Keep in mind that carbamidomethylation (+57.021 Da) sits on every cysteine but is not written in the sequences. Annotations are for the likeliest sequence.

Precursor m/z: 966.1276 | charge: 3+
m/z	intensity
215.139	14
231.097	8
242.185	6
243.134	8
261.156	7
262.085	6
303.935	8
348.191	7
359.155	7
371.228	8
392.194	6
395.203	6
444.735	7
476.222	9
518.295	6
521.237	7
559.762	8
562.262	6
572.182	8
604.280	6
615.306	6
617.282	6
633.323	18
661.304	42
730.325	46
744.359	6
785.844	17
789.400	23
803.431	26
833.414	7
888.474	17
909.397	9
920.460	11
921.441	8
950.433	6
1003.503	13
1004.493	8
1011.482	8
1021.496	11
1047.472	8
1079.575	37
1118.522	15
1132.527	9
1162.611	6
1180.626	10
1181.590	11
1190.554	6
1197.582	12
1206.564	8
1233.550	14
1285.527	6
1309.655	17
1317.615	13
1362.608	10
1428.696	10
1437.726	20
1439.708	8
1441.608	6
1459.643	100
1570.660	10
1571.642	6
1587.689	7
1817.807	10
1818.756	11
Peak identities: 476.222 y3 +WDR, 604.280 y4 +Q, 661.304 y5 +G, 789.400 y6 +K, 395.203 y6 2+, 888.474 y7 +V, 444.735 y7 2+, 1003.503 y8 +D, 1118.522 y9 +D, 559.762 y9 2+, 1233.550 y10 +D, 617.282 y10 2+, 1362.608 y11 +E, 1459.643 y12 +P, 730.325 y12 2+, 1587.689 y13 +Q, 1817.807 y15 +TE, 909.397 y15 2+, 1047.472 y17 2+ +YI, 1132.527 y19 2+ +GL, 242.185 b2 +KL, 371.228 b3 +E, 518.295 b4 +F, 633.323 b5 +D, 803.431 b7 +GL, 1079.575 b9 +YI, 1180.626 b10 +T, 1309.655 b11 +E, 1437.726 b12 +Q, 1441.608 y12-H2O, 1570.660 y13-NH3, 785.844 y13-NH3 2+, 615.306 b5-H2O, 1162.611 b10-H2O, 215.139 internal IT, 231.097 internal TE, 243.134 internal LE, 359.155 internal TEQ, 572.182 internal PEDDD
Ranking: {"KLEFDGLYITEQPEDDDVKGQWDR": "99%"}
Elemental formula: C128H190N32O45
Monoisotopic mass: 2895.3563 Da
Intensity explained: 75%
Backbone bonds with an ion: 18 of 23
Protein: Ryanodine receptor 1 (Ryr1, E9PZQ0)
Location: 4678-4701
Observed mass: 2895.361 Da

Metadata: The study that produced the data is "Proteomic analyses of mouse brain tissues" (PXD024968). Sample from Mus musculus. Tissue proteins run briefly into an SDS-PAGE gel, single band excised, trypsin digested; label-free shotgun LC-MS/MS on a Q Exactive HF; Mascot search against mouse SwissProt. Proteolysis: trypsin. Which instrument and fragmentation? Q Exactive HF and HCD.